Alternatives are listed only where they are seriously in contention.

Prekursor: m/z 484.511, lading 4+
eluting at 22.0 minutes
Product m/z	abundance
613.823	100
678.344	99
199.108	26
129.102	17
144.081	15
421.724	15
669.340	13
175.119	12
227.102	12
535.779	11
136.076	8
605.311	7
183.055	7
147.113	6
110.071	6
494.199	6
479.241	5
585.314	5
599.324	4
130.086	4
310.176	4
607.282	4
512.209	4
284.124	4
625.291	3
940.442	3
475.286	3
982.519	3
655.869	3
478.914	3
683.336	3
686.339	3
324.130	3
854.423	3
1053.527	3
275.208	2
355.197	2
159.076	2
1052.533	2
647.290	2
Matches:
1. DAHSTLLSKKETSNLYK, 0.99
Modified residues: none | Molecular formula: C84H139N23O29 | Explained intensity: 18% | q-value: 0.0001 | Protein: Protein NipSnap homolog 1 (NIPSNAP1, Q9BPW8) | Protein positions: 57-73 | Protein's organism: Homo sapiens
Marked peaks:
m/z 147.113: y1
m/z 310.176: y2
m/z 854.423: y7
m/z 982.519: y8
m/z 599.324: y10 2+
m/z 655.869: y11 2+
m/z 324.130: b3
m/z 512.209: b5
m/z 625.291: b6
m/z 129.102: y1-H2O
m/z 130.086: y1-NH3
m/z 494.199: b5-H2O
m/z 607.282: b6-H2O
m/z 159.076: a2
m/z 110.071: Imm-H
m/z 136.076: Imm-Y

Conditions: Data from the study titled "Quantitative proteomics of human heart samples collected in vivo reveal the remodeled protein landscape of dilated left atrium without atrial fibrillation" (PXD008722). The sample was prepared from Homo sapiens. Conditions of this sample: material: right atrium biopsy; clinical group: mitral valve regurgitation; fraction: 2. The peptides result from digestion with trypsin. Fragmentation by HCD; spectra measured on Q Exactive.